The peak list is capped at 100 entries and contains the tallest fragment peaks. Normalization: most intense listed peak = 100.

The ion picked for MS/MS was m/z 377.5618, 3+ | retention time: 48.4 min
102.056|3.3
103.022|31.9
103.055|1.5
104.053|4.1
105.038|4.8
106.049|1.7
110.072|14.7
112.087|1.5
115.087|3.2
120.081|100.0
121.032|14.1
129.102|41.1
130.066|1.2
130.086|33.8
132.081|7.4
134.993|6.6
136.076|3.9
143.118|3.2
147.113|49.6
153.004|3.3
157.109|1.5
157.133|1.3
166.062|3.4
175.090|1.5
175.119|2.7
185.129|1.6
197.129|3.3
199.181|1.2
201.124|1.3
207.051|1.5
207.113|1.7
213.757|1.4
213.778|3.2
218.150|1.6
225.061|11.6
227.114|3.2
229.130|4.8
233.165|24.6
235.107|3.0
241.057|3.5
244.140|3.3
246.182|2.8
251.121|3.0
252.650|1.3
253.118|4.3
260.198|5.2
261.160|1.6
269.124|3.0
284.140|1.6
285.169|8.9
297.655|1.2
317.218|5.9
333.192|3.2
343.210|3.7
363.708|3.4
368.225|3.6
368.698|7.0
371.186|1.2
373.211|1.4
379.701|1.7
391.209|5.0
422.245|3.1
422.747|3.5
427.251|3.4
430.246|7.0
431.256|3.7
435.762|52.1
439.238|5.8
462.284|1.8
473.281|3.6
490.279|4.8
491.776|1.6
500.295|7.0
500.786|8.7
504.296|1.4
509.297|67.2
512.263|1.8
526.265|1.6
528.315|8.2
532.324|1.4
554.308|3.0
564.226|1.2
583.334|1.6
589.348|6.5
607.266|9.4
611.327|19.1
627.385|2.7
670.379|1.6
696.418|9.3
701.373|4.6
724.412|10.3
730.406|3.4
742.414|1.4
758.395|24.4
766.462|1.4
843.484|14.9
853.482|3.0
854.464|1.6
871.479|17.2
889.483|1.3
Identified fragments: immonium R-NH3 112.087; immonium F 120.081; y(1)-H2O 129.102; y(1)-NH3 130.086; y(1) 147.113; internal-VP 197.129; internal-FS-CO 207.113; a(2) 233.165; internal-FS 235.107; b(4)-NH3^2 244.140; b(4)^2 252.650; y(2) 260.198; b(2) 261.160; internal-PNG 269.124; y(3) 317.218; internal-SRV 343.210; internal-FSR 391.209; y(8)-NH3^2 427.251; y(8)^2 435.762; internal-FSRV 490.279; y(9)-H2O^2 500.295; y(9)-NH3^2 500.786; b(4) 504.296; y(9)^2 509.297; y(5) 528.315; y(6) 627.385; y(7)-NH3 766.462; a(8) 843.484; b(8) 871.479
Peptide: LFSRVPNGLK
Assignment confidence: 0.99
Other contenders: -
Chemical formula: C52H87N15O13
Calculated monoisotopic mass: 1129.6608 Da
Precursor mass error: +2.5 ppm
Cleavages seen: 7 of 9
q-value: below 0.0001
Neutral mass: 1129.664 Da
Residues whose order the peaks leave open: S3-R4, P6-N7

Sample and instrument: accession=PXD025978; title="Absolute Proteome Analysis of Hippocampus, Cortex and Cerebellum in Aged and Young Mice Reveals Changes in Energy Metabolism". Taxon: Mus musculus. Conditions of this sample: strain: C57BL/10J; extract: SDS lysate, MED FASP LysC and trypsin digest. The peptides result from digestion with trypsin. Acquisition: HCD on Q Exactive HF.